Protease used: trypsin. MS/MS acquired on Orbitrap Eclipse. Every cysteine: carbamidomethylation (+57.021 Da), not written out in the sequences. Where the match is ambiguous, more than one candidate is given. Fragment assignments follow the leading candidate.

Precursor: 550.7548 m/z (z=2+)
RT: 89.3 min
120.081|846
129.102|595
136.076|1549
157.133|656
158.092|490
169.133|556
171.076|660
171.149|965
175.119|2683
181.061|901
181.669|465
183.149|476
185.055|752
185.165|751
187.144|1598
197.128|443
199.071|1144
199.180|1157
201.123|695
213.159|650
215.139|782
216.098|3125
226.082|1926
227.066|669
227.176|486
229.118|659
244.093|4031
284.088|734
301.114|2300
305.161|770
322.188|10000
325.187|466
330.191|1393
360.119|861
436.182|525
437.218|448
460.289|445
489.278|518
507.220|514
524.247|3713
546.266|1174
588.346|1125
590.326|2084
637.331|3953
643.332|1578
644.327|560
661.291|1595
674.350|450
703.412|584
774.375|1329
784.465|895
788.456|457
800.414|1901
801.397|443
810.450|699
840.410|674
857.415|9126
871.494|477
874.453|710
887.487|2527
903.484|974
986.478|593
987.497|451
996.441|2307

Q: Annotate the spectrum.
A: y1 175.119, y2 322.188, y3 437.218, y4 524.247, y5 637.331, y7 857.415, b2 244.093, b3 301.114, y1-NH3 158.092, y2-NH3 305.161, y4-NH3 507.220, b2-H2O 226.082, b2-NH3 227.066, b3-NH3 284.088, a2 216.098, internal IS 201.123, imm. F 120.081, imm. Y 136.076

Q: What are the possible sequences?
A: NEGYISDFR - 99%
Probable co-eluting peptide: LDSPVQLTAR [z=2] - b2 229.118, y4 460.289, y5 588.346, y7 784.465, y8 871.494